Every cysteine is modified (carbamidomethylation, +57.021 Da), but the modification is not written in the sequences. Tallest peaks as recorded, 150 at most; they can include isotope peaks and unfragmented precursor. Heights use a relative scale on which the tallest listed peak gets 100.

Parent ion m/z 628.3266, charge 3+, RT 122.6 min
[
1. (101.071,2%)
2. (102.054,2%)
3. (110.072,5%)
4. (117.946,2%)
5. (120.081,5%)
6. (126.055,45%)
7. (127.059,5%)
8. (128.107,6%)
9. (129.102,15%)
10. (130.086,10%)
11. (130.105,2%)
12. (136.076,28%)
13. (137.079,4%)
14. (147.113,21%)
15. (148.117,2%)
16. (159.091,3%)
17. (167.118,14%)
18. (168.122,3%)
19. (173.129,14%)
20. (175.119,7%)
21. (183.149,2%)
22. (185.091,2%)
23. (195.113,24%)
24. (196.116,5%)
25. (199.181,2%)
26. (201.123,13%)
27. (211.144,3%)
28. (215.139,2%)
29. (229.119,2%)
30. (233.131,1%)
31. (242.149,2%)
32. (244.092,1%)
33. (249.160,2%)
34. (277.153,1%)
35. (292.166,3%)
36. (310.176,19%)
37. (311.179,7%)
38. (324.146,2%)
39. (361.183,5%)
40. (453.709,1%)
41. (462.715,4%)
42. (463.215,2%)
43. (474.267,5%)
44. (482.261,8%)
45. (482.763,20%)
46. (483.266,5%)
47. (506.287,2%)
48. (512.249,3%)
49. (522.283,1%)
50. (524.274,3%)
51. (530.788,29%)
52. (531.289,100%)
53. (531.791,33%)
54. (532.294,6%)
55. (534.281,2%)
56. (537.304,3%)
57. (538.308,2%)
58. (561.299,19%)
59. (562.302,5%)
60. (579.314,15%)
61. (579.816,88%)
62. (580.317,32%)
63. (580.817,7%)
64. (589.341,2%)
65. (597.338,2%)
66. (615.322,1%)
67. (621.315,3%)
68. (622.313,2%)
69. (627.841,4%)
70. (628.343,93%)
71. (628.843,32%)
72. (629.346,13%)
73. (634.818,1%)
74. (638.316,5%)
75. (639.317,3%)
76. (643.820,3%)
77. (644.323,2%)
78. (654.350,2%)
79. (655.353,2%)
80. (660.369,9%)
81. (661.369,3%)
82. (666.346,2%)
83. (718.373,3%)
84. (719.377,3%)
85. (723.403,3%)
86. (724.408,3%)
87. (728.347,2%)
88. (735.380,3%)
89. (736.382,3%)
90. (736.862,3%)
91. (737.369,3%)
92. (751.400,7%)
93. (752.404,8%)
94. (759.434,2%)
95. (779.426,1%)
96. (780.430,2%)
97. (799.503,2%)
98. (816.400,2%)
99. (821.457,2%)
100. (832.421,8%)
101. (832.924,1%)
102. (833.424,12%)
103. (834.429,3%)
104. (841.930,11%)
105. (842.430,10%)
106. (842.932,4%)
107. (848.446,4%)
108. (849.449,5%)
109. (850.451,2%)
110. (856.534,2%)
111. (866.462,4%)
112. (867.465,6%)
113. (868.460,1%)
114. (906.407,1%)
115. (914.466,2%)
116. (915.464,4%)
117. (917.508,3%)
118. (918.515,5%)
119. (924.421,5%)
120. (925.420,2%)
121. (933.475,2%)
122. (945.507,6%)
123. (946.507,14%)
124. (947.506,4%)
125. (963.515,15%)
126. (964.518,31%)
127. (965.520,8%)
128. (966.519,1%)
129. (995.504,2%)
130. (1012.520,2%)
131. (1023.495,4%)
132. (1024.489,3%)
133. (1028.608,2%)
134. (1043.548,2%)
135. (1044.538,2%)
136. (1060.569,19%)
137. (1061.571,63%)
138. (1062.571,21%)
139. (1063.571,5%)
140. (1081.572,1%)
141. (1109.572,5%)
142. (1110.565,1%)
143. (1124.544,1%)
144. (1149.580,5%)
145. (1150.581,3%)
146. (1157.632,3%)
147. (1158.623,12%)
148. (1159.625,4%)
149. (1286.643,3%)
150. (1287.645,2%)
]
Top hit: VTPLWHSSSEVVSIADR 90%
Chemical formula: C83H131N23O27
Mass error: -0.3 ppm
Explained intensity: 13%
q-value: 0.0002
Protein: Signal induced proliferation associated 1 like 1 (SIPA1L1, A0A8V0ZPU5)
Protein positions: 1343-1359
Measured neutral mass: 1881.958 Da
Order not fixed by the main ion series: V1-T2, P3-L4, A15-D16
Fragment matches:
| m/z | ion |
|---|---|
| 175.119 | y1 |
| 361.183 | y3 |
| 474.267 | y4 |
| 561.299 | y5 |
| 660.369 | y6 |
| 759.434 | y7 |
| 1149.580 | y11 |
| 1286.643 | y12 |
| 643.820 | y12++ |
| 736.862 | y13++ |
| 841.930 | y15++ |
| 201.123 | b2 |
| 597.338 | b5 |
| 995.504 | b9 |
| 1124.544 | b10 |
| 1044.538 | y10-H2O |
| 634.818 | y12-H2O++ |
| 728.347 | y13-NH3++ |
| 833.424 | y15-NH3++ |
| 173.129 | a2 |
| 102.054 | Imm-E |
| 110.072 | Imm-H |
| 159.091 | Imm-W |
| 562.302 | y5 isotope |
| 644.323 | y12++ isotope |
| 661.369 | y6 isotope |
| 737.369 | y13++ isotope |
| 842.430 | y15++ isotope |
| 842.932 | y15++ 2nd isotope |
| 1150.581 | y11 isotope |
| 1287.645 | y12 isotope |

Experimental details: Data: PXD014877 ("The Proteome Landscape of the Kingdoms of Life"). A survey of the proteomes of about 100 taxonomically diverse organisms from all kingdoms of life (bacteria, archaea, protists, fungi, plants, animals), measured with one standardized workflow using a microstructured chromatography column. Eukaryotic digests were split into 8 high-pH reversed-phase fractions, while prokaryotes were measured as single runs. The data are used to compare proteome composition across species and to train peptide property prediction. The sample: organism: Gallus gallus; fraction: high-pH fraction 7. The protein sample was treated with trypsin for digestion. Mass spectrometer Q Exactive, fragmentation HCD.